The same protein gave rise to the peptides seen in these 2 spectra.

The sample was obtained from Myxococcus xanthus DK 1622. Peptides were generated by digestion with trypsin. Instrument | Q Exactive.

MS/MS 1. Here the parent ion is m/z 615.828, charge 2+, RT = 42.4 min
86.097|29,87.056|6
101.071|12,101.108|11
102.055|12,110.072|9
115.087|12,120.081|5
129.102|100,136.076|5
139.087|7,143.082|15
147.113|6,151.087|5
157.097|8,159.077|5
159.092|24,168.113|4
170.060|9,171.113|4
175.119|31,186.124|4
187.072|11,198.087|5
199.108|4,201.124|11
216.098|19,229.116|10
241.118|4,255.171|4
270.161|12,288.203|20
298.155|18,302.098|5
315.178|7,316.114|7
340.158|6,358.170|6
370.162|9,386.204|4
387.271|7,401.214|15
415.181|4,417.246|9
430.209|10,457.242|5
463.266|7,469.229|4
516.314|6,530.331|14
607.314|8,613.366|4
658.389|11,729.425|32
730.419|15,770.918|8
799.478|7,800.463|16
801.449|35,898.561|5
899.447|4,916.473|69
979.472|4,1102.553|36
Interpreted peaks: 175.119 (y1 +R) | 288.203 (y2 +I) | 387.271 (y3 +V) | 516.314 (y4 +E) | 801.449 (y7 +ADV) | 916.473 (y8 +N[+0.9840]) | 1102.553 (y9 +W) | 315.178 (b2 +KW) | 430.209 (b3 +N[+0.9840]) | 899.447 (y8-NH3) | 298.155 (b2-NH3) | 101.108 (a1) | 607.314 (precursor-NH3++) | 159.077 (int. N[+0.9840]A-CO) | 187.072 (int. N[+0.9840]A) | 201.124 (int. VE-CO) | 229.116 (int. VE) | 302.098 (int. N[+0.9840]AD) | 415.181 (int. ADVE) | 86.097 (imm. L/I) | 102.055 (imm. E) | 159.092 (imm. W)
Best match: KWN[+0.9840]ADVEVIR (confidence 99%)

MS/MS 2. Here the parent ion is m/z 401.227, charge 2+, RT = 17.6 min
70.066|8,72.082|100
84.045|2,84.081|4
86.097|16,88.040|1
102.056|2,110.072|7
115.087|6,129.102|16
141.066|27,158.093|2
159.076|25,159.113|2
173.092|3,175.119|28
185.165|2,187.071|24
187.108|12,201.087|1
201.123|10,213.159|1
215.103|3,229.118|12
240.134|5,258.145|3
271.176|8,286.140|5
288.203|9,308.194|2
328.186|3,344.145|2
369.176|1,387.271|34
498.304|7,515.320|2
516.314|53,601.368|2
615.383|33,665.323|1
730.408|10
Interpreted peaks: 175.119 (y1 +R) | 288.203 (y2 +I) | 387.271 (y3 +V) | 516.314 (y4 +E) | 615.383 (y5 +V) | 308.194 (y5++) | 730.408 (y6 +D) | 187.071 (b2 +AD) | 286.140 (b3 +V) | 158.093 (y1-NH3) | 271.176 (y2-NH3) | 498.304 (y4-H2O) | 159.076 (a2) | 258.145 (a3) | 185.165 (int. VI-CO) | 187.108 (int. DV-CO) | 201.123 (int. VE-CO) | 213.159 (int. VI) | 215.103 (int. DV) | 229.118 (int. VE) | 328.186 (int. VEV) | 344.145 (int. DVE) | 72.082 (imm. V) | 84.045 (imm. E-H2O) | 86.097 (imm. L/I) | 88.040 (imm. D) | 102.056 (imm. E)
Best match: ADVEVIR (confidence 99%)

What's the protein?
SGNH/GDSL hydrolase family protein (MXAN_0133, Q1DG08).

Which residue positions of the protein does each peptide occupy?
KWNADVEVIR (83-92), ADVEVIR (86-92).

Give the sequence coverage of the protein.
3% coverage, from 10 of 350 residues.